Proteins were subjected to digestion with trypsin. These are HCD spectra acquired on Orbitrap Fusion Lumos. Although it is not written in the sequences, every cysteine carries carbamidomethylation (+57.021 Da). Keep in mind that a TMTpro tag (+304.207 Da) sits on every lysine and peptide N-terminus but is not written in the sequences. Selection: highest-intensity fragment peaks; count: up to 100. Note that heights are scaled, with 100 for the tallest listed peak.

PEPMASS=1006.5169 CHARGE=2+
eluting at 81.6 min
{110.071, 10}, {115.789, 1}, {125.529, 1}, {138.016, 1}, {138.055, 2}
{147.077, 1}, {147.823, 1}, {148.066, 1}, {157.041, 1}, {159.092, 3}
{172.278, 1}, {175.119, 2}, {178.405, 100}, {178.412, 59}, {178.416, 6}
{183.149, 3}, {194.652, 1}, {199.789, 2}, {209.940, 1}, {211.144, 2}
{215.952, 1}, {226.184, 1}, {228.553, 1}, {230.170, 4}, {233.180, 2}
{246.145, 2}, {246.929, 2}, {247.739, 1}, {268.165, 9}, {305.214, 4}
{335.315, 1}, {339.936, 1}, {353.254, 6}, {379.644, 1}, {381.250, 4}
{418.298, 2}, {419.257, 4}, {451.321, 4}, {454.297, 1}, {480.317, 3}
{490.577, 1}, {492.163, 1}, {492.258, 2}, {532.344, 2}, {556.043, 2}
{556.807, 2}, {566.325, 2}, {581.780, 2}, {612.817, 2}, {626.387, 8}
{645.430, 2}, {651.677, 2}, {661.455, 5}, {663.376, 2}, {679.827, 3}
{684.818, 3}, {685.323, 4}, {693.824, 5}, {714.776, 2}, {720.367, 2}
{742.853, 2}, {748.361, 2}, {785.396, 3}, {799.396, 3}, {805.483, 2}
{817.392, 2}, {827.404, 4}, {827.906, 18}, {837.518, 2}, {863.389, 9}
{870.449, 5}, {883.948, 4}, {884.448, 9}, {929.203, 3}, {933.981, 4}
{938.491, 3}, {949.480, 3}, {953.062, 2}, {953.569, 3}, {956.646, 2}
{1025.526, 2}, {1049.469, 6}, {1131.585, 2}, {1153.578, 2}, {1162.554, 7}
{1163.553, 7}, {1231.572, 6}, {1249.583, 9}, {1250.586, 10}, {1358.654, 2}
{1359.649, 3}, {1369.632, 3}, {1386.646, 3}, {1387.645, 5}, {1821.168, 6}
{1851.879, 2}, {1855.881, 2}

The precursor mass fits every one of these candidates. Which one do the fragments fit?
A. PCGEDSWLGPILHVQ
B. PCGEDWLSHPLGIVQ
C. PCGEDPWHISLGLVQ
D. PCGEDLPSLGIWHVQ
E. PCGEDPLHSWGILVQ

B.

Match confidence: almost certain
Peak annotations:
* 110.071 = Imm-H
* 147.077 = y1
* 159.092 = Imm-W
* 246.145 = y2
* 305.214 = cleaved tag
* 626.387 = y6
* 684.818 = b9-H2O^2+
* 693.824 = b9^2+
* 720.367 = a4
* 748.361 = b4
* 827.404 = b12^2+
* 863.389 = b5
* 883.948 = b13^2+
* 1049.469 = b6
* 1162.554 = b7
* 1163.553 = b7 isotope
* 1231.572 = b8-H2O
* 1249.583 = b8
* 1250.586 = b8 isotope
* 1358.654 = a9
* 1359.649 = a9 isotope
* 1386.646 = b9
* 1387.645 = b9 isotope